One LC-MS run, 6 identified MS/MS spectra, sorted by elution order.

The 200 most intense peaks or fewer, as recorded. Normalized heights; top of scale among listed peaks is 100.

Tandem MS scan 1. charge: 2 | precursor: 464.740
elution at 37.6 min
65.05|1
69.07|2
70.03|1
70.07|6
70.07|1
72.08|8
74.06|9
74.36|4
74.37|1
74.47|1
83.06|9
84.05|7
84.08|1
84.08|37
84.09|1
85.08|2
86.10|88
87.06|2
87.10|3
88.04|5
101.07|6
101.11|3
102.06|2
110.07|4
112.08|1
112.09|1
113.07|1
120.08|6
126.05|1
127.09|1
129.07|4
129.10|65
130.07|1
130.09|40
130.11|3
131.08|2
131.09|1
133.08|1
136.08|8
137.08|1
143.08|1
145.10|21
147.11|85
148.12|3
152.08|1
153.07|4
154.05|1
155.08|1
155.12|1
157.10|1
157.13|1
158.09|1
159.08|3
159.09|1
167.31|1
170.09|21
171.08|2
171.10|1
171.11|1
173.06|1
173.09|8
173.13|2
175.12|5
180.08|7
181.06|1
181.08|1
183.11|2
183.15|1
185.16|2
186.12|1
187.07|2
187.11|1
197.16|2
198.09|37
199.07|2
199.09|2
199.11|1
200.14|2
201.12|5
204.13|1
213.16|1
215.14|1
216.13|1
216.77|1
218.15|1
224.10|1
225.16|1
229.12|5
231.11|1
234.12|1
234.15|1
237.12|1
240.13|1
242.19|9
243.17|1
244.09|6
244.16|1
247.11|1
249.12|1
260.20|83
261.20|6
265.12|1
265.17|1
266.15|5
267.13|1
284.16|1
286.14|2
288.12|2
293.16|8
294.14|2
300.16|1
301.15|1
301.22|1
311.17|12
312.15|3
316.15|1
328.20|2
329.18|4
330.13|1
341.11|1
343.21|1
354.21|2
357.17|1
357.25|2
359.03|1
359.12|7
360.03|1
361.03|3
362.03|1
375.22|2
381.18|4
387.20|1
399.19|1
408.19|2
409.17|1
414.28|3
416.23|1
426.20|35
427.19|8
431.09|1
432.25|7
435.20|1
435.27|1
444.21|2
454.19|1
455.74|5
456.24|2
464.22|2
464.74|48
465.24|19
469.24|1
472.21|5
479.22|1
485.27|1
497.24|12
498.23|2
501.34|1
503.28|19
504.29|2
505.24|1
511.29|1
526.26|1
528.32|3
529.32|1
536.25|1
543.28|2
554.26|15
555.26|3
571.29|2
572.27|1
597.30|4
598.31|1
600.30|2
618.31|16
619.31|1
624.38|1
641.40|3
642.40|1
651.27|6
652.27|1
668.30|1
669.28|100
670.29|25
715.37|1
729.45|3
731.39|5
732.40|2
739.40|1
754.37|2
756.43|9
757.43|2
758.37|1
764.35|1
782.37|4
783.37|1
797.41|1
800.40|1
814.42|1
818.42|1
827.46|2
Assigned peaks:
147.11,y1
260.20,y2
375.22,y3
432.25,y4
503.28,y5
618.31,y6
731.39,y7
198.09,b2
311.17,b3
426.20,b4
497.24,b5
554.26,b6
669.28,b7
782.37,b8
129.10,y1-18
130.09,y1-17
242.19,y2-18
243.17,y2-17
485.27,y5-18
600.30,y6-18
180.08,b2-18
181.06,b2-17
293.16,b3-18
294.14,b3-17
408.19,b4-18
409.17,b4-17
479.22,b5-18
536.25,b6-18
651.27,b7-18
764.35,b8-18
101.07,a1
170.09,a2
469.24,a5
526.26,a6
754.37,a8
455.74,precursor-18^2
464.74,precursor^2
129.07,int(AG)
155.12,int(S(-18.01)L-28)
159.08,int(DA-28)
173.06,int(GD)
183.11,int(S(-18.01)L)
187.07,int(DA)
201.12,int(LD-28)
229.12,int(LD)
244.09,int(DAG)
286.14,int(GDI)
300.16,int(LDA)
357.17,int(LDAG)
359.12,int(DAGD)
84.05,imm Q-17
84.08,imm K-17
86.10,imm L/I
88.04,imm D
101.11,imm K
85.08,imm K-17+i
87.10,imm L/I+i
130.07,int(AG)+i
130.11,y1-18+i
131.09,y1-17+i
148.12,y1+i
171.10,a2+i
181.08,b2-18+i
199.09,b2+i
261.20,y2+i
456.24,precursor-18^2+i
465.24,precursor^2+i
504.29,y5+i
555.26,b6+i
619.31,y6+i
652.27,b7-18+i
670.29,b7+i
732.40,y7+i
783.37,b8+i
Possible identities:
  QS(-18.01)LDAGDIK, fairly confident, 90%
Theoretical neutral mass: 927.4662 Da; Explained intensity: 78%; Neutral mass: 927.465 Da

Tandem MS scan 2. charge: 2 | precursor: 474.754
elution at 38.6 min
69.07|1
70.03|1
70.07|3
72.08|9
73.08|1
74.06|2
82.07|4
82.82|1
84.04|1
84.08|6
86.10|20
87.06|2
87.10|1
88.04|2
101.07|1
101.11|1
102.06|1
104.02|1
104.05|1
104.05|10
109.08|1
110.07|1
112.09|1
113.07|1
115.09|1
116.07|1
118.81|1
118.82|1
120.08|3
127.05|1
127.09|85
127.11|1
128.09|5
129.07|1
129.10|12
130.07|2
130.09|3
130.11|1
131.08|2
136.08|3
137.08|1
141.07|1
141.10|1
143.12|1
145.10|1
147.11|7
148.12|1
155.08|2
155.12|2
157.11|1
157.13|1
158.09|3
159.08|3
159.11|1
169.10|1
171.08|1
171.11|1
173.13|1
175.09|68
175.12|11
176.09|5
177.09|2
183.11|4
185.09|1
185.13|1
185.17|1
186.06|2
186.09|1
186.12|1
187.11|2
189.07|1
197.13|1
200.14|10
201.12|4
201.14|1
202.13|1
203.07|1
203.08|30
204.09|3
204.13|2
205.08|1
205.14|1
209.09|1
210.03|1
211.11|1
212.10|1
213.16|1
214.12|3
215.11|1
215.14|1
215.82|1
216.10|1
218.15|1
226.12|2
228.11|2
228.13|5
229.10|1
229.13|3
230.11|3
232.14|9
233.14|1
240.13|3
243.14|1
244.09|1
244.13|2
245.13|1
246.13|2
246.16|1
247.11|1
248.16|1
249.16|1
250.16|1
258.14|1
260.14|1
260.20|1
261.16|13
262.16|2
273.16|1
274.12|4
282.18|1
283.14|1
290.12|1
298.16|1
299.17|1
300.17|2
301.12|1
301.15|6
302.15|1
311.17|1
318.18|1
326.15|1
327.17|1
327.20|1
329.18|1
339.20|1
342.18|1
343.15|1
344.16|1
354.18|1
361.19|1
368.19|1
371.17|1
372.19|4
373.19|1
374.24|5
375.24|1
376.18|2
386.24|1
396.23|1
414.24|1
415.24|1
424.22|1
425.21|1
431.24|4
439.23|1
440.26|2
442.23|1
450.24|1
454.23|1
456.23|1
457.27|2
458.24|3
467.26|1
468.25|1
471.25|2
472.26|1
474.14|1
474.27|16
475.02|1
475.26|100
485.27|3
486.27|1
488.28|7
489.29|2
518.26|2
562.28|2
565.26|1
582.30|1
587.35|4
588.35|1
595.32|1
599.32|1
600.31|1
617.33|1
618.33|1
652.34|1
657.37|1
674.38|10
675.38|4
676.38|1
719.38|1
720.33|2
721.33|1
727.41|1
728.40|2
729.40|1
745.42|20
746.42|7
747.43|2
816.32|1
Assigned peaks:
147.11,y1
261.16,y2
374.24,y3
488.28,y4
587.35,y5
674.38,y6
745.42,y7
203.08,b2
274.12,b3
129.10,y1-18
130.09,y1-17
243.14,y2-18
244.13,y2-17
471.25,y4-17
329.18,y6-17^2
727.41,y7-18
175.09,a2
246.13,a3
131.08,int(AS-28)
141.07,int(AS-18)
159.08,int(AS)
159.11,int(SV-28)
169.10,int(SV-18)
186.12,int(VN-28)
187.11,int(SV)
200.14,int(NL-28)
214.12,int(VN)
228.13,int(NL)
240.13,int(ASV-18)
258.14,int(ASV)
283.14,int(SVN-18)
290.12,int(MAS)
301.15,int(SVN)
327.20,int(VNL)
342.18,int(NLN)
372.19,int(ASVN)
414.24,int(SVNL)
72.08,imm V
84.08,imm K-17
86.10,imm L/I
87.06,imm N
101.11,imm K
104.05,imm M
73.08,imm V+i
87.10,imm L/I+i
130.11,y1-18+i
148.12,y1+i
176.09,a2+i
201.14,int(NL-28)+i
204.09,b2+i
262.16,y2+i
302.15,int(SVN)+i
373.19,int(ASVN)+i
375.24,y3+i
415.24,int(SVNL)+i
489.29,y4+i
588.35,y5+i
675.38,y6+i
746.42,y7+i
747.43,y7+2i
Possible identities:
  AMASVNLNK with an M+1 precursor, confident, 99%
Theoretical neutral mass: 946.4906 Da; Explained intensity: 46%; Neutral mass: 947.493 Da (M+1 peak)

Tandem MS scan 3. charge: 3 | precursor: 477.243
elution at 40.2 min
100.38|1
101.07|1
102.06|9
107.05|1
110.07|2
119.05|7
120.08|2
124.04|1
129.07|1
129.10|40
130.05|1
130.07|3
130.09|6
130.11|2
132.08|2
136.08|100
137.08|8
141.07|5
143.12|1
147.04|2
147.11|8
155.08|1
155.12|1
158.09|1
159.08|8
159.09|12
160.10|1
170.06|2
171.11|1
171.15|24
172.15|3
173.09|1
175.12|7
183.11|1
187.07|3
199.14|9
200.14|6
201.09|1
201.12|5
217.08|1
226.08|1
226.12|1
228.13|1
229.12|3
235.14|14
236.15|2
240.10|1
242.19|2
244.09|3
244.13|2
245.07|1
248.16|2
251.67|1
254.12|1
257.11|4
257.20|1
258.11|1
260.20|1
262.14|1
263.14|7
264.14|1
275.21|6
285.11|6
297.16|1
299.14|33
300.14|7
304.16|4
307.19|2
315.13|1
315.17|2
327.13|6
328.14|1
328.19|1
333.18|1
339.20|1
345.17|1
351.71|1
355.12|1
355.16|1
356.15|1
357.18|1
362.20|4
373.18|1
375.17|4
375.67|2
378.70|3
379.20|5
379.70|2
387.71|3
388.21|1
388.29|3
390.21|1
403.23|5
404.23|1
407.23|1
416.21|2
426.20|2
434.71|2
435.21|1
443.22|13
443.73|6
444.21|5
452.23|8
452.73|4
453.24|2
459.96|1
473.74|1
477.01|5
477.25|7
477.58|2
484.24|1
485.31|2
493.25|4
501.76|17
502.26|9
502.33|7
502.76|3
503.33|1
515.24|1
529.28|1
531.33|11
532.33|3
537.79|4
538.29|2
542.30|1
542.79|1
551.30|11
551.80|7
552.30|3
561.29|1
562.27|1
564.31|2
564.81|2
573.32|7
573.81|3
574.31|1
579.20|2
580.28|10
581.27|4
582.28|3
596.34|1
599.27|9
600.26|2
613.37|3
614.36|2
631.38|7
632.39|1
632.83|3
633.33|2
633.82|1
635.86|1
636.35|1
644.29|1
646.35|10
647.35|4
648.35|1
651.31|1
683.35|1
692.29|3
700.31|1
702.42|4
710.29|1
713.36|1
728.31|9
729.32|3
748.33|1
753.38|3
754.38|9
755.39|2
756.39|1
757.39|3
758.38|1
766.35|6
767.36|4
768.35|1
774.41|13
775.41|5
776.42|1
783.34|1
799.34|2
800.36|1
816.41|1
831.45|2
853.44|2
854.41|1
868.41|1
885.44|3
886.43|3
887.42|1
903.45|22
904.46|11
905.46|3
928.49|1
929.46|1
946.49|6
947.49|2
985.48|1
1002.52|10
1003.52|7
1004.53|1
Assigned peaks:
175.12,y1
304.16,y2
403.23,y3
531.33,y4
646.35,y5
774.41,y6
387.71,y6^2
903.45,y7
452.23,y7^2
1002.52,y8
501.76,y8^2
551.30,y9^2
632.83,y10^2
327.13,b2
426.20,b3
158.09,y1-17
315.17,y5-17^2
757.39,y6-17
378.70,y6-18^2
379.20,y6-17^2
885.44,y7-18
886.43,y7-17
443.22,y7-18^2
493.25,y8-17^2
542.30,y9-18^2
542.79,y9-17^2
299.14,a2
171.15,int(VV-28)
199.14,int(VV)
201.12,int(VE-28)
229.12,int(VE)
235.14,int(YV-28)
240.10,int(EQ-18)
244.09,int(QD)
244.13,int(DK)
258.11,int(EQ)
263.14,int(YV)
328.19,int(VVE)
357.18,int(VEQ)
101.07,imm Q
102.06,imm E
136.08,imm Y
137.08,imm Y+i
172.15,int(VV-28)+i
236.15,int(YV-28)+i
264.14,int(YV)+i
300.14,a2+i
328.14,b2+i
379.70,y6-17^2+i
388.21,y6^2+i
443.73,y7-18^2+i
452.73,y7^2+i
453.24,y7^2+2i
502.26,y8^2+i
502.76,y8^2+2i
532.33,y4+i
551.80,y9^2+i
552.30,y9^2+2i
647.35,y5+i
758.38,y6-17+i
775.41,y6+i
776.42,y6+2i
904.46,y7+i
905.46,y7+2i
1003.52,y8+i
1004.53,y8+2i
Possible identities:
  YYVVEQDKVER with an M+2 precursor, confident, 99%
Theoretical neutral mass: 1426.7092 Da; Explained intensity: 56%; Neutral mass: 1428.707 Da (M+2 peak)

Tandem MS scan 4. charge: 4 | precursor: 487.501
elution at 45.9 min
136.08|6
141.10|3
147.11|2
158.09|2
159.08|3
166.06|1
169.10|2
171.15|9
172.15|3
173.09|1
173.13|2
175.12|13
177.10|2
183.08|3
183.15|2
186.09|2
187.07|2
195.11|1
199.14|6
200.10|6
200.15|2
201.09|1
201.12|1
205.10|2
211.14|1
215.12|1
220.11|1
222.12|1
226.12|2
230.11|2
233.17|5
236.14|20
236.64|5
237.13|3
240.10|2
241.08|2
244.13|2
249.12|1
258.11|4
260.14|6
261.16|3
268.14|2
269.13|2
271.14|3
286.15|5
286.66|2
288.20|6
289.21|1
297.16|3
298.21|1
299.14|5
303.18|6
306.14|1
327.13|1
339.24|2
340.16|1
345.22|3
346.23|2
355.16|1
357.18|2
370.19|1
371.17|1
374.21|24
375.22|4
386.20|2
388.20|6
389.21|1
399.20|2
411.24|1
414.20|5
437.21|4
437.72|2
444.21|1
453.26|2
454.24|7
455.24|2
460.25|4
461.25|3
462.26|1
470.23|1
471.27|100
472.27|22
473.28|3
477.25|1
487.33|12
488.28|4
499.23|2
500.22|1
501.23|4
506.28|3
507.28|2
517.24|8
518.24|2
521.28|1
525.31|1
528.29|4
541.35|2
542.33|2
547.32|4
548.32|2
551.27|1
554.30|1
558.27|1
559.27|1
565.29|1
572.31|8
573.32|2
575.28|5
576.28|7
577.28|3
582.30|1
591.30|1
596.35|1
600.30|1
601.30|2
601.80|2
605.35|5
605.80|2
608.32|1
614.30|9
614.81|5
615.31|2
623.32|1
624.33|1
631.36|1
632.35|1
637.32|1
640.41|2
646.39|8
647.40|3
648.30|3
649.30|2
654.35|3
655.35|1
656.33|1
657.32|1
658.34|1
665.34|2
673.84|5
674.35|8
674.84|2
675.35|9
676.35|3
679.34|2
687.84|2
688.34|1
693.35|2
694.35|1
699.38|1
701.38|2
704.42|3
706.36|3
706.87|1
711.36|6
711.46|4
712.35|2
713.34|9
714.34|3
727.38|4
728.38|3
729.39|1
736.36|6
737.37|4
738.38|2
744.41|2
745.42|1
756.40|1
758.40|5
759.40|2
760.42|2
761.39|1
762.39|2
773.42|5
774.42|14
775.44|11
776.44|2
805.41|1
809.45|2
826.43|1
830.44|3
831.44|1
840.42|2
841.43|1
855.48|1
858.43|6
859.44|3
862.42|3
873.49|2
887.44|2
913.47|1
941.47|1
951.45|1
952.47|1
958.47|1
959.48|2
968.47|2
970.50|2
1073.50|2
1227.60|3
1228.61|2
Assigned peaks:
175.12,y1
303.18,y2
374.21,y3
471.27,y4
236.14,y4^2
572.31,y5
286.66,y5^2
260.14,b2
388.20,b3
517.24,b4
727.38,b6
970.50,b8
521.28,b9^2
1227.60,b11
687.84,b12^2
158.09,y1-17
286.15,y2-17
453.26,y4-18
454.24,y4-17
554.30,y5-18
701.38,y6-18
758.40,y7-18
887.44,y8-18
958.47,y9-18
1073.50,y10-18
601.30,y11-18^2
658.34,y12-17^2
370.19,b3-18
371.17,b3-17
186.09,b3-17^2
499.23,b4-18
500.22,b4-17
299.14,b5-17^2
699.38,a6
141.10,int(PA-28)
159.08,int(DA-28)
169.10,int(PA)
173.09,int(AE-28)
177.10,int(GF-28)
183.08,int(AE-18)
183.15,int(PL-28)
187.07,int(DA)
200.10,int(AQ)
201.09,int(AE)
205.10,int(GF)
211.14,int(PL)
230.11,int(QE-28)
240.10,int(QE-18)
244.13,int(KD)
249.12,int(FT)
258.11,int(QE)
297.16,int(PAQ)
306.14,int(GFT)
339.24,int(PLK)
355.16,int(QEP)
386.20,int(KQE)
525.31,int(PLKDA)
654.35,int(PLKDAE)
236.64,y4^2+i
375.22,y3+i
389.21,b3+i
455.24,y4-17+i
472.27,y4+i
473.28,y4+2i
518.24,b4+i
573.32,y5+i
601.80,y11-18^2+i
655.35,int(PLKDAE)+i
688.34,b12^2+i
728.38,b6+i
729.39,b6+2i
759.40,y7-18+i
1228.61,b11+i
Possible identities:
  MKQEPLKDAEGFTPAQR with an M+1 precursor, confident, 99%
Theoretical neutral mass: 1944.9727 Da; Explained intensity: 49%; Neutral mass: 1945.975 Da (M+1 peak)

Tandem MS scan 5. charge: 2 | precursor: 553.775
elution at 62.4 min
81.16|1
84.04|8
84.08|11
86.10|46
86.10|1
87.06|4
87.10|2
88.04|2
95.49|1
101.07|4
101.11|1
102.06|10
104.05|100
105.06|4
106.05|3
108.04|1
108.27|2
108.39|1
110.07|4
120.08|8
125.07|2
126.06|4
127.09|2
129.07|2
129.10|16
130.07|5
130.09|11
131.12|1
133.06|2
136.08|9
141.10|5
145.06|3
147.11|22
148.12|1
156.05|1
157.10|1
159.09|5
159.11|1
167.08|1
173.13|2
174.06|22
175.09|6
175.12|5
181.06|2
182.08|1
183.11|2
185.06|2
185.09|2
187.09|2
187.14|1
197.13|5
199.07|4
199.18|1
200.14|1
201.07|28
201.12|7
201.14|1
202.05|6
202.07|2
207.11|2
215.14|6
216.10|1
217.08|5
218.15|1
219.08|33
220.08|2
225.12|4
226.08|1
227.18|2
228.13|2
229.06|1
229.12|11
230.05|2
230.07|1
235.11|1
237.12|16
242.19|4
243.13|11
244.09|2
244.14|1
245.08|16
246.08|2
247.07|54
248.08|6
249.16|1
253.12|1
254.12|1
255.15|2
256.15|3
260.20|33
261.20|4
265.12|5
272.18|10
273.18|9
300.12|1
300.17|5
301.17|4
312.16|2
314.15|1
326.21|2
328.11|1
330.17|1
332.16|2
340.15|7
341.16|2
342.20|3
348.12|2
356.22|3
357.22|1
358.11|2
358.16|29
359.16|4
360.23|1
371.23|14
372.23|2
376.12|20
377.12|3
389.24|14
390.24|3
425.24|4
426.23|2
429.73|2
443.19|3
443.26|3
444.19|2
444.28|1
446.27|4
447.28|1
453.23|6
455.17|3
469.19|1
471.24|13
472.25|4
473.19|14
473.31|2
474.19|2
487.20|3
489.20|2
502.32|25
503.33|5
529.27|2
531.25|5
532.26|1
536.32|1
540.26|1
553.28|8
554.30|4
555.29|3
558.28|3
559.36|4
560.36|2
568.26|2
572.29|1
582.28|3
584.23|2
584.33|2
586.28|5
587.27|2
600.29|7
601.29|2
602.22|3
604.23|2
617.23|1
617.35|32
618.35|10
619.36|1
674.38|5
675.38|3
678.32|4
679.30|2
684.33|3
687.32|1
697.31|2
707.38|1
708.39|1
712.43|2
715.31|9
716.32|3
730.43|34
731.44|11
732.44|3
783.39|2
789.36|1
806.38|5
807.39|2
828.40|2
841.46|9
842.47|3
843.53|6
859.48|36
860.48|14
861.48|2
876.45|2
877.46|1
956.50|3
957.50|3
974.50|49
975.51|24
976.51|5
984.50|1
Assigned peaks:
147.11,y1
260.20,y2
389.24,y3
502.32,y4
617.35,y5
730.43,y6
859.48,y7
974.50,y8
247.07,b2
376.12,b3
489.20,b4
604.23,b5
129.10,y1-18
130.09,y1-17
242.19,y2-18
371.23,y3-18
300.17,y5-18^2
841.46,y7-18
956.50,y8-18
229.06,b2-18
358.11,b3-18
219.08,a2
348.12,a3
201.12,int(LD-28)
215.14,int(EL-28)
217.08,int(DE-28)
225.12,int(EL-18)
229.12,int(LD)
243.13,int(EL)
245.08,int(DE)
340.15,int(DEL-18)
342.20,int(LDL)
356.22,int(LEL)
358.16,int(DEL)
471.24,int(ELDL)
473.19,int(DELD)
84.04,imm E-18
84.08,imm K-17
86.10,imm L/I
88.04,imm D
101.11,imm K
102.06,imm E
104.05,imm M
87.10,imm L/I+i
105.06,imm M+i
148.12,y1+i
220.08,a2+i
244.14,int(EL)+i
246.08,int(DE)+i
248.08,b2+i
261.20,y2+i
341.16,int(DEL-18)+i
357.22,int(LEL)+i
359.16,int(DEL)+i
377.12,b3+i
390.24,y3+i
472.25,int(ELDL)+i
474.19,int(DELD)+i
503.33,y4+i
618.35,y5+i
619.36,y5+2i
731.44,y6+i
732.44,y6+2i
842.47,y7-18+i
860.48,y7+i
861.48,y7+2i
957.50,y8-18+i
975.51,y8+i
976.51,y8+2i
Possible identities:
  MDELDLELK with an M+1 precursor, confident, 99%
Theoretical neutral mass: 1104.5373 Da; Explained intensity: 68%; Neutral mass: 1105.535 Da (M+1 peak)

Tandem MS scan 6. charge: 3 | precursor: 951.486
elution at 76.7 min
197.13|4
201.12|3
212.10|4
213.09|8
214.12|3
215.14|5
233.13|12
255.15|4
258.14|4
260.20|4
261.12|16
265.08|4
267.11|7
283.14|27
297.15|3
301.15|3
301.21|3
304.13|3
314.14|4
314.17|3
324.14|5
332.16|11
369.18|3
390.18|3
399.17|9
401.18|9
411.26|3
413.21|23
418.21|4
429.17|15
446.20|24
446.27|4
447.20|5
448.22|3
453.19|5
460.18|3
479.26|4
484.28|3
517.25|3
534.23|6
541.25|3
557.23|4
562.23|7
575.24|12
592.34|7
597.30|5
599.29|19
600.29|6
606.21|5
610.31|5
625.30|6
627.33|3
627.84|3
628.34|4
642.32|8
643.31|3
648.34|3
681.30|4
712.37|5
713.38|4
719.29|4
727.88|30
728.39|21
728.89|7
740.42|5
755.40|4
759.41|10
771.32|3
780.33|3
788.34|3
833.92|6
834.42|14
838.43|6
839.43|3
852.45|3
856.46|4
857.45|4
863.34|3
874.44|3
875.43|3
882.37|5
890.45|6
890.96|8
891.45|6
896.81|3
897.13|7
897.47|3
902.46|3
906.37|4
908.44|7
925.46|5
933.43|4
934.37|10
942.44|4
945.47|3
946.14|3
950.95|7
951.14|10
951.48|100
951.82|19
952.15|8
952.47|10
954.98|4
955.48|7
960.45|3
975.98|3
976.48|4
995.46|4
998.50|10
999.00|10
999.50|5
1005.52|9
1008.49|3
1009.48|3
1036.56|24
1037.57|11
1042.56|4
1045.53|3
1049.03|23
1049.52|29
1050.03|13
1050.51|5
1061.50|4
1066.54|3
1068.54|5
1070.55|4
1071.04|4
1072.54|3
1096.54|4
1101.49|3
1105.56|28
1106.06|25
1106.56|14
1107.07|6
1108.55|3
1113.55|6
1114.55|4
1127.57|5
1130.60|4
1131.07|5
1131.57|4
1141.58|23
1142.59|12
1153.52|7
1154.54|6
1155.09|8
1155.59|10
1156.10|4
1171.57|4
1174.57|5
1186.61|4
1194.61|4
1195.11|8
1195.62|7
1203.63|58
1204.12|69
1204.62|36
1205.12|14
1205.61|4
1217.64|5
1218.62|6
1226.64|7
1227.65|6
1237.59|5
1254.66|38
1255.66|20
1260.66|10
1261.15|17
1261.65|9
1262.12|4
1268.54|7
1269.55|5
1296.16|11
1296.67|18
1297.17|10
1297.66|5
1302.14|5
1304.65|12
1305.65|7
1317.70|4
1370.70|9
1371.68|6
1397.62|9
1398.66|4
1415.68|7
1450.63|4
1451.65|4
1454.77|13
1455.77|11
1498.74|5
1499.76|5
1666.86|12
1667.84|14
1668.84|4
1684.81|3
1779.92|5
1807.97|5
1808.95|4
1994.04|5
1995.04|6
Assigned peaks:
413.21,y3
599.29,y4
712.37,y5
1036.56,y8
1454.77,y11
727.88,y11^2
1666.86,y13
833.92,y13^2
1779.92,y14
890.45,y14^2
954.98,y15^2
998.50,y16^2
1049.03,y17^2
1105.56,y18^2
1155.09,y19^2
1203.63,y20^2
1260.66,y21^2
1296.16,y22^2
261.12,b2
332.16,b3
446.20,b4
642.32,b6
755.40,b7
856.46,b8
1072.54,b10
908.44,b16^2
1070.55,b19^2
258.14,y2-18
1096.54,y18-18^2
1194.61,y20-18^2
1195.11,y20-17^2
429.17,b4-17
625.30,b6-17
838.43,b8-18
925.46,b9-18
233.13,a2
945.47,precursor-17^3
197.13,int(PV)
212.10,int(NP)
213.09,int(PD)
215.14,int(LT)
267.11,int(HE)
283.14,int(PAN)
324.14,int(WH)
411.26,int(PVLT)
453.19,int(WHE)
479.26,int(PANPV)
627.33,int(PVLTSE)
447.20,b4+i
600.29,y4+i
713.38,y5+i
728.39,y11^2+i
728.89,y11^2+2i
834.42,y13^2+i
839.43,b8-18+i
890.96,y14^2+i
891.45,y14^2+2i
955.48,y15^2+i
999.00,y16^2+i
999.50,y16^2+2i
1049.52,y17^2+i
1050.03,y17^2+2i
1106.06,y18^2+i
1106.56,y18^2+2i
1107.07,y18^2+3i
1155.59,y19^2+i
1156.10,y19^2+2i
1195.62,y20-17^2+i
1204.12,y20^2+i
1204.62,y20^2+2i
1205.12,y20^2+3i
1261.15,y21^2+i
1261.65,y21^2+2i
1296.67,y22^2+i
1297.17,y22^2+2i
1455.77,y11+i
Possible identities:
  YPANPVLTSEIPDFRDPNIIWHEK with an M+1 precursor, confident, 99%
Theoretical neutral mass: 2850.4341 Da; Explained intensity: 53%; Neutral mass: 2851.436 Da (M+1 peak)

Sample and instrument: Species of origin: Segatella baroniae B14. Protein extraction, SDS-PAGE, in-gel tryptic digest, STAGE tips; nano-LC (C18, 110 min gradient) on Q Exactive HF-X, label-free quantification with MaxQuant. Sample details: strain: B14; material: cells; medium: M2-B. Proteins were digested with trypsin. Frag. method: HCD.